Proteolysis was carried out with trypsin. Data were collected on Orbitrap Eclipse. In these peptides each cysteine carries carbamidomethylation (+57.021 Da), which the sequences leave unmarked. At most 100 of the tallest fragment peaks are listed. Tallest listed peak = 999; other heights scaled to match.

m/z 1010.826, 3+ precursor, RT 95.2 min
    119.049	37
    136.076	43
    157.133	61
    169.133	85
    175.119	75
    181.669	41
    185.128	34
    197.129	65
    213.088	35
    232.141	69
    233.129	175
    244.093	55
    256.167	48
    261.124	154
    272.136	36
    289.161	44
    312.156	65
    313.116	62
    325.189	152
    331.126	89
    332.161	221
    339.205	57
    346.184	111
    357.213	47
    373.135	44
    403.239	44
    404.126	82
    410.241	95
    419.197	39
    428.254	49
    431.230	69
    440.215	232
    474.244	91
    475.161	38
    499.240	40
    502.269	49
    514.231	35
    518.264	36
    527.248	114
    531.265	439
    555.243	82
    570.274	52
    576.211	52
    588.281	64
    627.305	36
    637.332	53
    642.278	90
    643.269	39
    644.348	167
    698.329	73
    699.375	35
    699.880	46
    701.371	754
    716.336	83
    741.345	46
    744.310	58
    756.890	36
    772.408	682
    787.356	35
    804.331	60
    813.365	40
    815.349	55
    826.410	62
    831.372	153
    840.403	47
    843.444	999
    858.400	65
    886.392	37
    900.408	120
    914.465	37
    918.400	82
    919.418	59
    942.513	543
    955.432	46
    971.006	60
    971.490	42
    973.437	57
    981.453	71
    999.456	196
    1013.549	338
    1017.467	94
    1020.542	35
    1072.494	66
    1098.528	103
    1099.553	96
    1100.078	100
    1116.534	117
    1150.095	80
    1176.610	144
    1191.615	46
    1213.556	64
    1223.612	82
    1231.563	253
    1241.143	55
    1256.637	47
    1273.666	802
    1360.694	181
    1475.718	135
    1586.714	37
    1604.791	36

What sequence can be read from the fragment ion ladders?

The precursor has m/z 1010.826 and charge 3+, which gives a neutral mass of 3029.456 Da.

y series, C-terminal residue first, counted from water plus a proton (19.018):
y1 175.119: +156.101 = R
y2 289.161: +114.042 = N
y3 346.184: +57.023 = G
y4 474.244: +128.060 = Q
y5 531.265: +57.021 = G
y6 644.348: +113.083 = L/I
y7 701.371: +57.023 = G
y8 772.408: +71.037 = A
y9 843.444: +71.036 = A
y10 942.513: +99.069 = V
y11 1013.549: +71.036 = A
y12 1176.610: +163.061 = Y
y13 1273.666: +97.056 = P
y14 1360.694: +87.028 = S
y15 1475.718: +115.024 = D
From the last y ion up to MH+: 1554.75 = residues not identified by this step

b-ion series, N-terminus onward, starting at 1.007 (a proton):
b2 185.128: +184.121 = a gap that fits A + L/I (order open)
b3 256.167: +71.039 = A
b4 357.213: +101.046 = T
b5 428.254: +71.041 = A
b6 588.281: +160.027 = C(+57.02)
b? 716.336: +128.055 = a gap that fits Q, or A + G (order open)
b? 831.372: +115.036 = D
b? 918.400: +87.028 = S
b? 1017.467: +99.067 = V
b? 1116.534: +99.067 = V
b? 1231.563: +115.029 = D

The complement of y 1475.718 lies 324.19 from b 1231.563: residues not identified by this step

These steps get as far as [gap 184.121]ATAC[gap 128.055]DSVVD[gap 324.19]DSPYAVAAGLGQGNR, leaving the gaps open. L is written for L/I.

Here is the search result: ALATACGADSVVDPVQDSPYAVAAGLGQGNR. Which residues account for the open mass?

AL accounts for the 184.121 gap (calc. 184.121).
GA accounts for the 128.055 gap (calc. 128.059).
PVQ accounts for the 324.19 gap (calc. 324.180).
Peptide mass: 3029.451 Da (calculated).

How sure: 99%
Peak assignments:
136.076,imm Y
157.133,a2
169.133,int(PV-CO)
175.119,y1
185.128,b2
197.129,int(PV)
213.088,int(DP)
233.129,int(PY-CO)
244.093,int(QD)
256.167,b3
261.124,int(PY)
272.136,y2-NH3
289.161,y2
312.156,int(VDP)
313.116,int(QDS-H2O)
325.189,int(PVQ)
331.126,int(QDS)
332.161,int(PYA)
339.205,b4-H2O
346.184,y3
357.213,b4
404.126,int(CGAD)
410.241,b5-H2O
428.254,b5
431.230,int(PYAV)
440.215,int(DPVQ)
474.244,y4
502.269,int(PYAVA)
514.231,y5-NH3
527.248,int(PVQDS)
531.265,y5
570.274,b6-H2O
588.281,b6
637.332,y13(2+)
644.348,y6
698.329,b8-H2O
701.371,y7
716.336,b8
772.408,y8
813.365,b9-H2O
826.410,y9-NH3
831.372,b9
843.444,y9
918.400,b10
942.513,y10
999.456,b11-H2O
1013.549,y11
1017.467,b11
1098.528,b12-H2O
1116.534,b12
1176.610,y12
1213.556,b13-H2O
1231.563,b13
1256.637,y13-NH3
1273.666,y13
1360.694,y14
1475.718,y15